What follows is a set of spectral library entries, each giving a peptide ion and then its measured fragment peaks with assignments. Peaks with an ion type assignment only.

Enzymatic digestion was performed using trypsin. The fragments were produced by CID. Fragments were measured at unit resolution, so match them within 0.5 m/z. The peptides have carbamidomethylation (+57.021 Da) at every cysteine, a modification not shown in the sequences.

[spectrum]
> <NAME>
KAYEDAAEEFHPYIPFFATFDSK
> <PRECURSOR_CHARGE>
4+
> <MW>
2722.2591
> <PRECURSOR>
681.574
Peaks
    495.98  11 (y4)
    530.39  17 (y9^2+)
    588.08  28 (b15^3+)
    597.10  17 (y5)
    668.20  20 (y6)
    669.21  10 (y6 13C)
    709.69  29 (b18^3+)
    743.37  9 (b19^3+)
    749.11  5 (b7)
    815.31  14 (y7)
    816.20  5 (y7 13C)
    830.96  22 (b21^3+)
    833.01  100 (b14^2+)
    955.02  70 (b16^2+)
    1028.68  22 (b17^2+)
    1064.02  5 (b18^2+)
Conf.: 99%